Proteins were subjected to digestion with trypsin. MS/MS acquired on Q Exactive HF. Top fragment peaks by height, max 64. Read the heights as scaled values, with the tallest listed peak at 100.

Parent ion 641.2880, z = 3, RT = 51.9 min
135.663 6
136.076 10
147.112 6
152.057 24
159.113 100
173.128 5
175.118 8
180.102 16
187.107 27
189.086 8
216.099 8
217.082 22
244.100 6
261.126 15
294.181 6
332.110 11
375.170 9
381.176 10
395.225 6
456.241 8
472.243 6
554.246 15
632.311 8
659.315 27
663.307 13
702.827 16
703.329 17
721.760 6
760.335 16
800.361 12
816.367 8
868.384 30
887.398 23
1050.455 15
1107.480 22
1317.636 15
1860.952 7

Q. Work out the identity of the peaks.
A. 175.118 is y1, 663.307 is y6, 800.361 is y7, 887.398 is y8, 1050.455 is y9, 1107.480 is y10, 554.246 is y10^2, 1317.636 is y12, 659.315 is y12^2, 702.827 is y13^2, 760.335 is y14^2, 868.384 is y16^2, 187.107 is b2, 159.113 is a2, 189.086 is internal-SE-CO, 217.082 is internal-SE, 332.110 is internal-SED, 136.076 is imm. Y, 703.329 is y13^2 iso1

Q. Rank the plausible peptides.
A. SVSEDSPLGYSHTEGNSR
Confidence: firm, 99%
Other candidates: none found

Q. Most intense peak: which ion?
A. The peak at m/z 159.113 is a2: the first 2 residues (SV), charge 1+, minus CO.

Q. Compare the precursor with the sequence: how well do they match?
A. The error is -1.5 ppm relative to the theoretical m/z of 641.2889.